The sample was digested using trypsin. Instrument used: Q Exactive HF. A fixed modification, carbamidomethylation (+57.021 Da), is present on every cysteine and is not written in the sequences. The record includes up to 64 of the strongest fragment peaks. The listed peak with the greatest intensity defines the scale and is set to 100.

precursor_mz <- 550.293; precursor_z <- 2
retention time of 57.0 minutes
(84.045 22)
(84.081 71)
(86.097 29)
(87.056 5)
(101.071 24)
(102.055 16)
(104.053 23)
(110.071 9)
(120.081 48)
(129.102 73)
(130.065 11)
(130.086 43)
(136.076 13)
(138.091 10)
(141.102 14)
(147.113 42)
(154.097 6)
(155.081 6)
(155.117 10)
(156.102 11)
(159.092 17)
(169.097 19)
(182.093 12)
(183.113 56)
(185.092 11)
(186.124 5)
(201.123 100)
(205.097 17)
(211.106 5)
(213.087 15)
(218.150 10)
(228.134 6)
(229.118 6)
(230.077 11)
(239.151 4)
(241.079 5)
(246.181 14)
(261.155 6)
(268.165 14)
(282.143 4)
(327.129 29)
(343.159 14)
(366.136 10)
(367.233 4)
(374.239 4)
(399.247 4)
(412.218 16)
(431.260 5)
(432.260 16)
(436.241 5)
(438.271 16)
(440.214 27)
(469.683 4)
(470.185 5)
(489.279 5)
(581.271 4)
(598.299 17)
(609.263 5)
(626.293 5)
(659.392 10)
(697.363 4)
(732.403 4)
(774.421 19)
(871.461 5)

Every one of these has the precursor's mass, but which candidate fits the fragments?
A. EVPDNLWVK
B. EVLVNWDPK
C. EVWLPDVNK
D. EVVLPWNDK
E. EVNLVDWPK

A
The matched b and y ions number 8 for A, 4 for B, 5 for C, 4 for D and 5 for E.

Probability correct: 0.99
Peak annotations: imm. E-H2O = 84.045, imm. K-NH3 = 84.081, imm. L/I = 86.097, imm. N = 87.056, a1 = 102.055, y1-H2O = 129.102, y1-NH3 = 130.086, y1 = 147.113, imm. W = 159.092, a2 = 201.123, b2-H2O = 211.106, b2 = 229.118, y2 = 246.181, internal-PDN = 327.129, internal-DNL = 343.159, y3 = 432.260, y7^2 = 436.241, internal-PDNL = 440.214, internal-PDNLW = 626.293, y5 = 659.392, y6 = 774.421, y7 = 871.461